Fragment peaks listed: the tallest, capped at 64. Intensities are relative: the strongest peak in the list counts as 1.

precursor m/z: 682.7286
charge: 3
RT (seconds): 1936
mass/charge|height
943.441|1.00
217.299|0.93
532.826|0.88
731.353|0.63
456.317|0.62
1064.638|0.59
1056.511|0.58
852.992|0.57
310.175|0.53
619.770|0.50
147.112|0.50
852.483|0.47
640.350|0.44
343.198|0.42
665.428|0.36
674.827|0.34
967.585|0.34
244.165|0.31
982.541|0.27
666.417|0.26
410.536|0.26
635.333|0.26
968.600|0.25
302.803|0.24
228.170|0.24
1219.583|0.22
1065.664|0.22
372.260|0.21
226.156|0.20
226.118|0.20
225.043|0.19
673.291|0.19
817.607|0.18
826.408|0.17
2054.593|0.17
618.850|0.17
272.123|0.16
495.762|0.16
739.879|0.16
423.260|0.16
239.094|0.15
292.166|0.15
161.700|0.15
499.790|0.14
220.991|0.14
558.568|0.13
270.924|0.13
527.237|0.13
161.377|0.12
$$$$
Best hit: VKDPPKGM(+15.99)IPPGTQLVKPK (prob. 90%)
Modifications: oxidation on M8; Chemical formula: C93H160N24O25S; Calculated monoisotopic mass: 2045.1707 Da; Explained intensity: 28%; Source protein: E3 ubiquitin-protein ligase MYCBP2 (Mycbp2, Q7TPH6); Position in protein: 2437-2455; Organism: Mus musculus; Measured neutral mass: 2045.164 Da
Identified fragments:
532.826	y10^2
1064.638	y10
147.112	y1
640.350	internal-PPKGM(+15.99)I
343.198	b3
967.585	y9
244.165	y2
982.541	b9
228.170	b2
372.260	y3
226.156	y2-H2O

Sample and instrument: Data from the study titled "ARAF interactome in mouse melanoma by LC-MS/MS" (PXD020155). Taxonomy: Mus musculus. Conditions of this sample: strain: NRAS-mutated mouse melanoma cells; material: cultured melanoma cells; medium: HAM F-12 with 10% fetal bovine serum; extract: anti-ARAF immunoprecipitation, on-bead tryptic digest. Digestion of the proteins employed trypsin. Instrument: Q Exactive HF-X (fragmentation by HCD).